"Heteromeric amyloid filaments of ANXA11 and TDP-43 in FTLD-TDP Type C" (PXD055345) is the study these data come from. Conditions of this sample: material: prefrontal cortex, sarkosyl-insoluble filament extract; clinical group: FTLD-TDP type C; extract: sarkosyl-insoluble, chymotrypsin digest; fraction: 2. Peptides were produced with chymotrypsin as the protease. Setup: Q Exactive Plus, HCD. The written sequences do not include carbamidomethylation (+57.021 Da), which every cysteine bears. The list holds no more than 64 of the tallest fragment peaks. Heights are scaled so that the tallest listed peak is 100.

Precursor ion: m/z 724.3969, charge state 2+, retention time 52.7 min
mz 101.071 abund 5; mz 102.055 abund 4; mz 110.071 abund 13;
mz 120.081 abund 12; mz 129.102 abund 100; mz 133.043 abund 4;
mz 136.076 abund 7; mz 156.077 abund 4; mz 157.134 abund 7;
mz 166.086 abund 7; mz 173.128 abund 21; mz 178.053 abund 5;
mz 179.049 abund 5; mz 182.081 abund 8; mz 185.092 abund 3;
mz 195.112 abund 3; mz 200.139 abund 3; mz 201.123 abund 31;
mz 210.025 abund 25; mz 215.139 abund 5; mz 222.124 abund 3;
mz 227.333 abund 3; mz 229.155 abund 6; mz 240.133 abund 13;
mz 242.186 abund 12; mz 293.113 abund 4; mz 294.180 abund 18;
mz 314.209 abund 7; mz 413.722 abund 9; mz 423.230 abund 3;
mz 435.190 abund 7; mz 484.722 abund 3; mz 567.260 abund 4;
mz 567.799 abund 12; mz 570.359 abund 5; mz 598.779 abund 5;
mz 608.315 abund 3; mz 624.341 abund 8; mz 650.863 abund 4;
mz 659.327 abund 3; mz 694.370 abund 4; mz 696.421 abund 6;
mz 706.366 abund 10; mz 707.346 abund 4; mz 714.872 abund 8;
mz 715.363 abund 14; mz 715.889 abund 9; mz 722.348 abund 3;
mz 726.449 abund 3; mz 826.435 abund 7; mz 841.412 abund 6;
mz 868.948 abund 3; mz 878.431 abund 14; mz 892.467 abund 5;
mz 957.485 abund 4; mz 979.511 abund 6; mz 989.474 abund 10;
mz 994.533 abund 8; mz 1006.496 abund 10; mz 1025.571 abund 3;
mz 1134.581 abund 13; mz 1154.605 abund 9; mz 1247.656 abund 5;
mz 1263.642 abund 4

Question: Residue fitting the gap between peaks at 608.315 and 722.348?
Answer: The gap equals 114.033 and corresponds to asparagine (N), which has a residue mass of 114.043.

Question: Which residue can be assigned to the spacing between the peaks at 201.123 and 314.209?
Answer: The distance between the peaks is 113.086, which fits the residue mass of leucine or isoleucine (L/I), 113.084.

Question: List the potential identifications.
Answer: SLIKQGVNNAEKF (prob. 99%)

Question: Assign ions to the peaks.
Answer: 101.071 -> immonium Q, 102.055 -> immonium E, 120.081 -> immonium F, 166.086 -> y1, 173.128 -> a2, 201.123 -> b2, 294.180 -> y2, 314.209 -> b3, 423.230 -> y3, 567.799 -> y10++, 570.359 -> b5, 608.315 -> y5, 624.341 -> y11++, 715.889 -> parent-NH3++, 722.348 -> y6, 726.449 -> b7, 878.431 -> y8, 989.474 -> y9-NH3, 1006.496 -> y9, 1025.571 -> b10, 1134.581 -> y10, 1154.605 -> b11, 1247.656 -> y11

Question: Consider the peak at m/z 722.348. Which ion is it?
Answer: The ion at m/z 722.348 is y6, corresponding to the last 6 residues (NNAEKF), charge 1+.

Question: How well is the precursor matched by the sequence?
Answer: The m/z calculates to 724.3988, so the error is -2.6 ppm.

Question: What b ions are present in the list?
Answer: b2, b3, b5, b7, b10 and b11.